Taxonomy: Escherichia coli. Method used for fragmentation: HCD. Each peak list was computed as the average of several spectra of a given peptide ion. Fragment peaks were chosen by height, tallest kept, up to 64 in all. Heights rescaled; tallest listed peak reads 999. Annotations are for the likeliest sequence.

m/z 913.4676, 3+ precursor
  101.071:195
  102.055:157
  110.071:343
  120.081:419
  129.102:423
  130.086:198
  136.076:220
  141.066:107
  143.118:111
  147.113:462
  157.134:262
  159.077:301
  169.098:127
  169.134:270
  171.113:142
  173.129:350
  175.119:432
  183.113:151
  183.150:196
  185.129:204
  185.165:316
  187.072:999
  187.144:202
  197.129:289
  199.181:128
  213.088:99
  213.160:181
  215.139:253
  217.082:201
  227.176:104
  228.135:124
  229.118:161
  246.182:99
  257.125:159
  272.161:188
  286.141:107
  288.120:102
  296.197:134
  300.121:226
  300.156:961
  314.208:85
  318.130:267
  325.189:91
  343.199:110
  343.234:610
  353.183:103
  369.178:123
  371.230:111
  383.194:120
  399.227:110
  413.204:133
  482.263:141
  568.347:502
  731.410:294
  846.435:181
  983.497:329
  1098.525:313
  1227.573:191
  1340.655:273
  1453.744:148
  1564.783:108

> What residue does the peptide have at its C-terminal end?
Lysine, i.e. K.

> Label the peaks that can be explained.
  187.072 b2
  300.156 b3
  343.234 y3
  568.347 y5
  147.113 y1
  129.102 y1-18
  110.071 immonium H
  983.497 y8
  185.165 int LV-28
  1098.525 y9
  159.077 a2
  731.410 y6
  197.129 int PV
  1340.655 y11
  169.134 int PV-28
  318.130 int SET
  215.139 int TL
  300.121 int SET-18
  136.076 immonium Y
  187.144 int TL-28
  217.082 int SE
  130.086 y1-17
  101.071 immonium Q
  1227.573 y10
  272.161 a3
  846.435 y7
  213.160 int LV
  257.125 int QQ
  102.055 immonium E
  1453.744 y12
  482.263 b5-18
  296.197 int LVT-18
  199.181 int IL-28
  371.230 a4
  399.227 b4
  343.199 int TLQ
  227.176 int IL
  246.182 y2
  325.189 int QPV
  314.208 int LVT

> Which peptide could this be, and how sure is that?
GELVTVSETLQQILEN[+0.9840]HDYPQPVK
Confidence in the match: 99%
Runners-up: none

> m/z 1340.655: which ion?
That's y11 at m/z 1340.655, in other words the last 11 residues (LENHDYPQPVK), charge 1+.

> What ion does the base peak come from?
m/z 187.072 = b2; the first 2 residues (GE), charge 1+.

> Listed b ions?
b2, b3 and b4.

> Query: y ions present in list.
y1, y2, y3, y5, y6, y7, y8, y9, y10, y11 and y12.